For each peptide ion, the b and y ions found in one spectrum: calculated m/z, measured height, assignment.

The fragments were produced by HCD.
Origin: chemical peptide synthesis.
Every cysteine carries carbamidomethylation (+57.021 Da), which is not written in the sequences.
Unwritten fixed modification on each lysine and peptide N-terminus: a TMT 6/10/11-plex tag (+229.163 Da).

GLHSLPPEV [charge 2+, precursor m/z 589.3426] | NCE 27
312.687 2 b4^2
344.182 6 y3
369.229 12 b5^2
400.276 1 b2
417.755 9 b6^2
441.234 100 y4
530.803 8 b8^2
537.335 3 b3
554.318 1 y5
624.367 12 b4
737.451 61 b5
834.503 1 b6

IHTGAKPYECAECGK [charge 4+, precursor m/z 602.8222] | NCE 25
217.152 1 y2^2
240.660 1 b2^2
291.184 3 b3^2
297.168 33 y3^2
319.695 2 b4^2
343.254 2 b1
355.213 4 b5^2
356.231 10 b6^3
361.689 6 y4^2
376.276 11 y1
388.582 1 b7^3
397.207 3 y5^2
433.297 79 y2
442.936 7 b8^3
477.223 4 y6^2
480.313 6 b2
485.950 23 b9^3
533.842 74 b6^2
539.294 51 b10^3
562.973 50 b11^3
582.369 1 b7^2
593.328 99 y3
605.987 100 b12^3
643.659 2 y13^3
659.331 23 b13^3
663.900 10 b8^2
671.802 9 y9^2
678.338 2 b14^3
709.419 1 b5
722.370 39 y4
728.422 29 b9^2
793.408 12 y5
808.437 17 b10^2
843.956 30 b11^2
850.431 2 y10^2
885.950 1 y11^2
908.477 40 b12^2
914.460 3 y12^2
953.438 4 y6
1082.481 1 y7
1342.597 2 y9

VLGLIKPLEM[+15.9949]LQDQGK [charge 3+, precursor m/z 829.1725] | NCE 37
329.239 80 b1
376.276 19 y1
433.297 35 y2
442.323 38 b2
499.344 29 b3
541.889 100 b6^2
561.356 75 y3
590.415 4 b7^2
612.428 41 b4
646.957 24 b8^2
676.383 35 y4
702.374 3 y10^2
711.478 56 b9^2
725.512 30 b5
784.996 9 b10^2
804.441 22 y5
841.538 5 b11^2
881.003 5 y11^2
905.567 10 b12^2
917.525 14 y6
937.545 2 y12^2
963.081 8 b13^2
994.087 1 y13^2
1022.597 4 y14^2
1027.110 1 b14^2
1055.621 1 b15^2
1064.561 3 y7
1079.140 6 y15^2
1082.770 12 b6
1193.603 2 y8
1292.907 2 b8
1403.740 7 y10
1421.950 2 b9

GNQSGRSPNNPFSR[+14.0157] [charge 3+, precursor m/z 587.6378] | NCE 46
189.135 100 y1
260.648 3 y4^2
276.167 15 y2
287.192 15 b1
401.235 45 b2
415.228 21 b6^2
423.235 12 y3
458.744 7 b7^2
520.288 63 y4
529.293 36 b3
564.291 46 b9^2
573.294 7 y10^2
616.325 21 b4
621.313 62 b10^2
634.331 17 y5
669.839 6 b11^2
673.347 21 b5
748.374 18 y6
845.426 37 y7
932.458 14 y8

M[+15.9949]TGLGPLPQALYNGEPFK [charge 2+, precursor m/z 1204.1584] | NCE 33
376.276 28 y1
377.206 9 b1
478.253 6 b2
523.344 2 y2
535.275 8 b3
620.397 100 y3
648.359 18 b4
705.380 14 b5
746.904 5 y11^2
749.440 5 y4
806.461 18 y5
880.483 2 y14^2
915.517 29 b7
920.504 15 y6
1083.567 17 y7
1140.628 3 b9
1196.651 14 y8
1211.666 3 b10
1267.688 5 y9
1324.750 3 b11
1492.800 15 y11
1702.937 2 y13
1759.958 2 y14

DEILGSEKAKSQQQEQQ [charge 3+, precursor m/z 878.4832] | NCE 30
147.076 36 y1
275.135 29 y2
345.197 93 b1
474.240 64 b2
532.236 7 y4
587.324 57 b3
660.295 7 y5
665.885 43 b8^2
700.408 43 b4
701.403 100 b9^2
757.429 14 b5
830.973 43 y10^2
844.461 14 b6
875.385 7 y7
895.494 14 y11^2
923.548 14 b11^2
939.010 7 y12^2
967.521 36 y13^2
973.504 21 b7
987.577 21 b12^2
1024.063 29 y14^2
1051.607 29 b13^2
1080.605 21 y15^2
1115.636 21 b14^2
1145.126 21 y16^2
1180.157 29 b15^2
1232.643 21 y8
1244.187 14 b16^2
1303.680 14 y9

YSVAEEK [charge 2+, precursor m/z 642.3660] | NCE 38
376.276 94 y1
393.234 100 b1
480.266 86 b2
505.318 67 y2
579.334 67 b3
634.361 54 y3
650.371 52 b4
705.398 85 y4
779.414 48 b5
804.466 31 y5
891.498 76 y6
908.456 30 b6

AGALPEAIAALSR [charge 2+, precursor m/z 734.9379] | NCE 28
175.119 19 y1
262.151 4 y2
301.207 33 b1
358.229 12 b2
375.235 5 y3
429.266 41 b3
446.272 4 y4
464.267 4 y9^2
517.309 4 y5
542.350 100 b4
630.393 3 y6
701.430 24 y7
768.445 19 b6
839.482 10 b7
927.526 68 y9
952.567 8 b8
1023.604 6 b9
1040.610 16 y10
1094.641 6 b10
1111.647 5 y11
1168.668 24 y12
1207.725 5 b11
1294.757 8 b12

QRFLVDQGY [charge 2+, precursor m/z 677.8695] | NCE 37
182.081 16 y1
239.103 6 y2
358.229 5 b1
387.745 10 b4^2
437.279 6 b5^2
494.793 100 b6^2
514.330 4 b2
558.822 8 b7^2
587.333 8 b8^2
774.482 9 b4
873.551 4 b5
988.578 17 b6

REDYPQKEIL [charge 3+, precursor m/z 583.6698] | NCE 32
132.102 2 y1
245.186 2 y2
258.161 2 b2^2
315.674 100 b3^2
397.206 13 b4^2
445.732 3 b5^2
478.803 5 y6^2
509.761 4 b6^2
560.334 2 y7^2
630.341 4 b3
688.390 3 b7^2
752.912 7 b8^2
793.404 2 b4
809.454 1 b9^2
859.545 2 y5
956.598 9 y6
1119.661 15 y7

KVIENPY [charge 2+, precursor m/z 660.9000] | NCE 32
279.134 58 y2
393.177 5 y3
464.815 38 b4^2
521.837 100 b5^2
570.363 18 b6^2
587.428 8 b1
686.497 7 b2
799.581 8 b3
928.623 16 b4
1042.666 33 b5